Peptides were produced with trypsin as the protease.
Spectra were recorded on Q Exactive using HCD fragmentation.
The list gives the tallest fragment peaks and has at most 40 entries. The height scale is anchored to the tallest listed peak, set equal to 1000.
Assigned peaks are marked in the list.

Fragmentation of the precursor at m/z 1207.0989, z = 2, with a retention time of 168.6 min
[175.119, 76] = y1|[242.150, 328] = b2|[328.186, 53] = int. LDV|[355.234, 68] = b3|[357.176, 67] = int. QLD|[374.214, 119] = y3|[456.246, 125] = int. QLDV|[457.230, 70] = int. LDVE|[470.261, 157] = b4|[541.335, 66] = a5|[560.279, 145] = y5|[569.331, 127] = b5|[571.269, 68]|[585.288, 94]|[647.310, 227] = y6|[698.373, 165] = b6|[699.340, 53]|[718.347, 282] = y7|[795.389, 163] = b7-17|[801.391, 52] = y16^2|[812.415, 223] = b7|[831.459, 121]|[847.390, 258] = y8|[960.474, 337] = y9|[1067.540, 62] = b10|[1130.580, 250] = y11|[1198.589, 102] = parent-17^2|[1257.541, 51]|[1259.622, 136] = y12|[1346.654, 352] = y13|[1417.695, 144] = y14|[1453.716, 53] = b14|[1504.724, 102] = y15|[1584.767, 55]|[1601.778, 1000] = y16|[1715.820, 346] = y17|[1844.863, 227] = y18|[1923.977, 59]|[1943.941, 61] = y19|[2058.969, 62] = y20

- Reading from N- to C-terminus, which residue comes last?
  Arginine (R).

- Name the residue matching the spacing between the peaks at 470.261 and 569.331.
  The gap is 99.070, which matches valine (V), residue mass 99.068.

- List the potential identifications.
  IQLDVENPSASEGILEASGEAQR [0.99]

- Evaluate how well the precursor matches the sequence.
  From the calculated m/z, 1207.0957, an error of +2.6 ppm follows.